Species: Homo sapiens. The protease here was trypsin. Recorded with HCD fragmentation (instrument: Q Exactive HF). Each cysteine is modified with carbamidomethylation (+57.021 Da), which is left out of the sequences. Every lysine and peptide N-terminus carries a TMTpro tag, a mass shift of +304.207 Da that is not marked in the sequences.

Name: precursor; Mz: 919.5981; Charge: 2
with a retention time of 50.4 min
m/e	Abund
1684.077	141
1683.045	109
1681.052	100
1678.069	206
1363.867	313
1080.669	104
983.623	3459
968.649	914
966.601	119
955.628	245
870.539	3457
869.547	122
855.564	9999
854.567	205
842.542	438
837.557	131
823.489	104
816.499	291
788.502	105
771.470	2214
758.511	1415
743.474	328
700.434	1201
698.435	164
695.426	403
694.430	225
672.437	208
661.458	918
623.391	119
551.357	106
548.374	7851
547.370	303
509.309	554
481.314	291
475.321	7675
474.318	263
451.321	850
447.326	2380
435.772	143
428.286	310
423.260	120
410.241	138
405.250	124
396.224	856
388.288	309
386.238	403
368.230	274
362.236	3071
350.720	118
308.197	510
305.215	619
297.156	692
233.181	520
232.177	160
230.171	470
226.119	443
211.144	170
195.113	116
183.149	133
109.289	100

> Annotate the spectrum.
m/z 451.321: y1 +K
m/z 548.374: y2 +P
m/z 661.458: y3 +L
m/z 758.511: y4 +P
m/z 855.564: y5 +P
m/z 968.649: y6 +L
m/z 1363.867: y10
m/z 362.236: b1 +G
m/z 475.321: b2 +I
m/z 700.434: b4 +PQ
m/z 771.470: b5 +A
m/z 870.539: b6 +V
m/z 983.623: b7 +L
m/z 1080.669: b8 +P
m/z 966.601: b7-NH3
m/z 447.326: a2
m/z 672.437: a4
m/z 743.474: a5
m/z 842.542: a6
m/z 955.628: a7
m/z 183.149: internal IP-CO
m/z 195.113: internal PP
m/z 211.144: internal IP
m/z 226.119: internal PQ
m/z 297.156: internal PQA
m/z 308.197: internal LPP
m/z 396.224: internal PQAV
m/z 405.250: internal PPLP
m/z 410.241: internal IPQA
m/z 509.309: internal PQAVL
m/z 305.215: tag ion

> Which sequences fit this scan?
GIPQAVLPPLPK (0.90)

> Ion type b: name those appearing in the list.
b1, b2, b4, b5, b6, b7 and b8.

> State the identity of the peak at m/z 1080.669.
For m/z 1080.669, the assignment is b8: the first 8 residues (GIPQAVLP), charge 1+.